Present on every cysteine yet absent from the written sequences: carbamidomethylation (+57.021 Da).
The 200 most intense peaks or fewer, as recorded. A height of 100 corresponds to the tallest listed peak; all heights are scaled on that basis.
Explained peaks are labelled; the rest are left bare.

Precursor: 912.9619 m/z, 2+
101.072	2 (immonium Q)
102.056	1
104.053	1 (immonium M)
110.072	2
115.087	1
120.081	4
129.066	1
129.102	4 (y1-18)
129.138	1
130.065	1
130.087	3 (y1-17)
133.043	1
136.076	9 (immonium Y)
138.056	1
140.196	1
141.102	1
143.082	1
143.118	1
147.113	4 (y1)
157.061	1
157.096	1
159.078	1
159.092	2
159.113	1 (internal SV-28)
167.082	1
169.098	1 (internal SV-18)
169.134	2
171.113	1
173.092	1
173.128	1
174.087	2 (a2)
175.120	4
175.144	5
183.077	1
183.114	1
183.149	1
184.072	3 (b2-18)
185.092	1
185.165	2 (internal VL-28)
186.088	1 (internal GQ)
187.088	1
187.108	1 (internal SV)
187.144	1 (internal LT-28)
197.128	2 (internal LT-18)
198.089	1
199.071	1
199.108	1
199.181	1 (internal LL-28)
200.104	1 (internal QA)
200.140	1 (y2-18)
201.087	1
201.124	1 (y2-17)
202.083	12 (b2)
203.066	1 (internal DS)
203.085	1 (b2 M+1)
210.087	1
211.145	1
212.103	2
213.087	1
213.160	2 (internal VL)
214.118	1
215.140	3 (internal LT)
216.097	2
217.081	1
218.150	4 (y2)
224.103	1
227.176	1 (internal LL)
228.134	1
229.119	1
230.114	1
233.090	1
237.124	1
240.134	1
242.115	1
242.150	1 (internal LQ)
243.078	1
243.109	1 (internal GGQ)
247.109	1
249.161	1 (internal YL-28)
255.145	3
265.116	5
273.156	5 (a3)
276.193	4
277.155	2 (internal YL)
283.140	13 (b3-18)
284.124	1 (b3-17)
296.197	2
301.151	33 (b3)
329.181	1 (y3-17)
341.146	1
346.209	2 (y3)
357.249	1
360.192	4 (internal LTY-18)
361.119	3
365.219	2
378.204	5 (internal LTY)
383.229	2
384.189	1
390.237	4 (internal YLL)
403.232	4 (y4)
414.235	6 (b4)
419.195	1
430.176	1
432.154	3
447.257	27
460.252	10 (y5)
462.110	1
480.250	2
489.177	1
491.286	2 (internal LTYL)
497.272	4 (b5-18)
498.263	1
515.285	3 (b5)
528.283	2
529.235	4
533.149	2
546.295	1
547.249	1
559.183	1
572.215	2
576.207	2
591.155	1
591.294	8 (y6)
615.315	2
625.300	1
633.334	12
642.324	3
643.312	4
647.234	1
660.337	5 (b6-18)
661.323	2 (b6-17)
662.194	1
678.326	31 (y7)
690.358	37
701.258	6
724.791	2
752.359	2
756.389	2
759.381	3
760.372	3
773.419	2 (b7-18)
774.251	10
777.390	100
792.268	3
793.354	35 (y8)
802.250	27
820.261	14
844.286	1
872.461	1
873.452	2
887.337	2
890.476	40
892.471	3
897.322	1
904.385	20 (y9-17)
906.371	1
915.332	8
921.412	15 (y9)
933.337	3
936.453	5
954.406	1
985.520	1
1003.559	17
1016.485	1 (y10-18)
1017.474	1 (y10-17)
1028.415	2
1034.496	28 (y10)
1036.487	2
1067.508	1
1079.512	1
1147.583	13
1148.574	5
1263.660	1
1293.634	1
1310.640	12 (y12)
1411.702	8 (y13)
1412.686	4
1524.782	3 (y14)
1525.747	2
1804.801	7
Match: NSVLTYLLQDSMGGQAK [99%]
Mods: none; Molecular formula: C78H129N21O27S; Cleavages seen: 14 of 16; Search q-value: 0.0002; Protein match: Kinesin-like protein (Tb10.61.1750, Q388B7); Position in protein: 765-781; Order taken from the database: N1-S2, Y6-L7

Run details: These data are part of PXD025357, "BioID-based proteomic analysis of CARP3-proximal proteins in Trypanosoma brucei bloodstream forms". organism=Trypanosoma brucei. Conditions of this sample: material: cells; time: bloodstream form. Digestion of the proteins employed trypsin. Run on Q Exactive. Charge deconvolution was applied to those fragments whose charge was readable.